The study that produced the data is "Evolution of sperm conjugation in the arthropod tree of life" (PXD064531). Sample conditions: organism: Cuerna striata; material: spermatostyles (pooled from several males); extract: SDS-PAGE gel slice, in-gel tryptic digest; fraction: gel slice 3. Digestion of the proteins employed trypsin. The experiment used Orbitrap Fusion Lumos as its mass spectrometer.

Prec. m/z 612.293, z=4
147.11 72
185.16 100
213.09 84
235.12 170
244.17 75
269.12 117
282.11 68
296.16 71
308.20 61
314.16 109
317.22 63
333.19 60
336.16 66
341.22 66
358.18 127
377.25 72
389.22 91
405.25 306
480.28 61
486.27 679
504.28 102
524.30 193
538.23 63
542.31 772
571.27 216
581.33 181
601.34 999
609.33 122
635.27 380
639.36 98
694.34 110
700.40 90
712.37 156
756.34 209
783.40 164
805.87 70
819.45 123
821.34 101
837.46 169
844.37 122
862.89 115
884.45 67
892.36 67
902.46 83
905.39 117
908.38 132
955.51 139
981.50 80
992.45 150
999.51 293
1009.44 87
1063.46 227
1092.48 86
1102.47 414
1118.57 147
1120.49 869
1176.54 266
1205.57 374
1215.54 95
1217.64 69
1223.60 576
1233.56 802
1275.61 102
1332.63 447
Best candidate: TEHTQNH(+57.02)SQIVMAEAMTYAVK [long shot, 15%]; or TEH(+57.02)TQNHSQIVMAEAMTYAVK [long shot, 15%]; or (+57.02)-TEHTQNHSQIVMAEAMTYAVK [long shot, 5%]
The peaks do not settle the modification site.
Annotation (best match): 317.22 y3; 480.28 y4; 581.33 y5; 712.37 y6; 783.40 y7; 905.39 b7; 1120.49 b9; 1233.56 b10; 1332.63 b11; 213.09 b2-H2O; 1102.47 b9-H2O; 1215.54 b10-H2O; 1092.48 b19-NH3 2+; 1205.57 a10; 336.16 TYA internal; 341.22 QIV internal; 538.23 TQNH(+57.02) internal